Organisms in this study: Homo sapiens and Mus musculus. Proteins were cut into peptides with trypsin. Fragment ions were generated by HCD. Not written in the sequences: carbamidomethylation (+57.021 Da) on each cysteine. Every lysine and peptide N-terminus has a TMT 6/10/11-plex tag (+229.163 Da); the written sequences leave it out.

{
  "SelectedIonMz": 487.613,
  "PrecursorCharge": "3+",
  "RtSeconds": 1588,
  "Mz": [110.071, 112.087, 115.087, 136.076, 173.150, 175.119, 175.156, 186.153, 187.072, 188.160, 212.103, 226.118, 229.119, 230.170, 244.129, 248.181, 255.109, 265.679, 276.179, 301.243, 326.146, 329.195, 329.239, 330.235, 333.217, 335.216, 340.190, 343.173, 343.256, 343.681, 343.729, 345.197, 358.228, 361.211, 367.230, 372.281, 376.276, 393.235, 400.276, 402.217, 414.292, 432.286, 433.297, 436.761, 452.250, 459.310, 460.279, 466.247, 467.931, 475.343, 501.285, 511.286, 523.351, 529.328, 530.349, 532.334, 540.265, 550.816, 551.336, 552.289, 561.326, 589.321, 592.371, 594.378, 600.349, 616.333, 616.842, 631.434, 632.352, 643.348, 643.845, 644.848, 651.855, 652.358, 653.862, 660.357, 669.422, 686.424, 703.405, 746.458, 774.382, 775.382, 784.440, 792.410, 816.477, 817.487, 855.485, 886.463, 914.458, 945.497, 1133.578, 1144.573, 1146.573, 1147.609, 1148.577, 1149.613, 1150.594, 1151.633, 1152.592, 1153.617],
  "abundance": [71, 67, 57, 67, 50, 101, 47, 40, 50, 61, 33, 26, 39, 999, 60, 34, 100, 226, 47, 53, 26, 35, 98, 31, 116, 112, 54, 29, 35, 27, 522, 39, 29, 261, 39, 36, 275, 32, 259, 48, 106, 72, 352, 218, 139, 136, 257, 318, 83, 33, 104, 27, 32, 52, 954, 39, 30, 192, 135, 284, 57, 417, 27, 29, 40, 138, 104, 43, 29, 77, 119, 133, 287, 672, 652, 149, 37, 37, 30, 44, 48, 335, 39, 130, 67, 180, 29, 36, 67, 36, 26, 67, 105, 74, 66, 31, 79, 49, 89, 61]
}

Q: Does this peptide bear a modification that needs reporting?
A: Nope.

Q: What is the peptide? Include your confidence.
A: MVEADRPGK 0.99

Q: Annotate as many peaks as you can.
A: 230.170 intact tag | 530.349 y(3) | 343.729 y(4)++ | 589.321 b(3) | 433.297 y(2) | 775.382 b(5) | 466.247 b(6)++ | 376.276 y(1) | 361.211 b(1) | 460.279 b(2) | 265.679 y(3)++ | 436.761 y(6)++ | 550.816 y(8)++ | 660.357 b(4) | 333.217 a(1) | 335.216 y(4)-NH3++ | 501.285 y(7)++ | 432.286 a(2) | 914.458 b(6)-NH3 | 112.087 imm. R-NH3 | 561.326 a(3) | 187.072 int. AD | 229.119 int. VE | 669.422 y(4)-NH3 | 855.485 y(6)-NH3 | 343.173 int. ADR

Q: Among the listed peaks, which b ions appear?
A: b1, b2, b3, b4, b5 and b6.

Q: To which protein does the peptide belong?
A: RNA-binding motif protein, X chromosome (RBMX, P38159, Homo sapiens), residues 1 to 9 (shared; other genes: 5).

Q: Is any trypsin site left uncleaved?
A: None.

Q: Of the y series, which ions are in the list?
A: y1, y2, y3, y4, y6, y7 and y8.